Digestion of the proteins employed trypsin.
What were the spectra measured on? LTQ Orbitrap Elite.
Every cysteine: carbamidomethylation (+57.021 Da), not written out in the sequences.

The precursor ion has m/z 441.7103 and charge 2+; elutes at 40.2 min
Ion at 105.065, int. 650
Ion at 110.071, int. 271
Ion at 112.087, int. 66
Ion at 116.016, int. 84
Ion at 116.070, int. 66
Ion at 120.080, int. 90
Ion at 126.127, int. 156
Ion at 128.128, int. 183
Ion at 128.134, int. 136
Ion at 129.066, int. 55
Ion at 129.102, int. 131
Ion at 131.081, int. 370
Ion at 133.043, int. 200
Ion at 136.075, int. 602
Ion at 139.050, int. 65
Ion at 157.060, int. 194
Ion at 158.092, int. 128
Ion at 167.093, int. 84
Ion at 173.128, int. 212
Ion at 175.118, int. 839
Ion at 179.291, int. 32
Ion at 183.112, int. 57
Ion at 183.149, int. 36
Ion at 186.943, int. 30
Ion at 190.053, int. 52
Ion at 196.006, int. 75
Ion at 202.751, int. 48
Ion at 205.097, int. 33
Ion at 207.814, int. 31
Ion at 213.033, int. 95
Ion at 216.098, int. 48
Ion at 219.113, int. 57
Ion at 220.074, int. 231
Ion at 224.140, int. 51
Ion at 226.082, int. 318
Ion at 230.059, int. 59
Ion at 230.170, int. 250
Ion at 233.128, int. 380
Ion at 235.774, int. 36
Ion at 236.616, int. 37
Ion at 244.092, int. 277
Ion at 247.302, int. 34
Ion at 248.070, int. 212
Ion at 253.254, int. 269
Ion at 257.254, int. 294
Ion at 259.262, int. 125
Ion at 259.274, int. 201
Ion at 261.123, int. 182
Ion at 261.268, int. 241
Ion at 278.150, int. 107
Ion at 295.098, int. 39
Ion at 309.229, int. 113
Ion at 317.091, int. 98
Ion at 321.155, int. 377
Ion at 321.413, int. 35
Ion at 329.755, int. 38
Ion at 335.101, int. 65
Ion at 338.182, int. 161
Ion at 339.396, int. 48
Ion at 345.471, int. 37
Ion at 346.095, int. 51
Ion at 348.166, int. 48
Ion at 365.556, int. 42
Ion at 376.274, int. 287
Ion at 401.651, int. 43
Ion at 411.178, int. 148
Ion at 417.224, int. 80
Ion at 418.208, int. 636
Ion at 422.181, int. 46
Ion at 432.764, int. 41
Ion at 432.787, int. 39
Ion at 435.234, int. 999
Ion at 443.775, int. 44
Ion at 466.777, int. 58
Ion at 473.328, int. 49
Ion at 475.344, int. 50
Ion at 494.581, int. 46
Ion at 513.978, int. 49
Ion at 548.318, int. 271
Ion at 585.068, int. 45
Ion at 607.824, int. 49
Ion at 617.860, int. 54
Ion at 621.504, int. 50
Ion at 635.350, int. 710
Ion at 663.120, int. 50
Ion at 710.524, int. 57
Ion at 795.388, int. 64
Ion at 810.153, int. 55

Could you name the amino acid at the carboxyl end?
Arginine, R.

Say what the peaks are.
112.087 immonium R-NH3 | 133.043 immonium C(cam) | 136.075 immonium Y | 158.092 y1-NH3 | 175.118 y1 | 220.074 a2 | 230.059 b2-H2O | 248.070 b2 | 317.091 b3-H2O | 321.155 y2-NH3 | 335.101 b3 | 338.182 y2 | 417.224 y3-H2O | 418.208 y3-NH3 | 435.234 y3 | 548.318 y4 | 635.350 y5 | 795.388 y6

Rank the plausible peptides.
SCSIPYR
Match probability: 0.99
Other contenders: none

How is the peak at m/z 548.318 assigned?
At m/z 548.318 the ion is y4, which denotes the last 4 residues (IPYR), charge 1+.

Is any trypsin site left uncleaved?
No, none.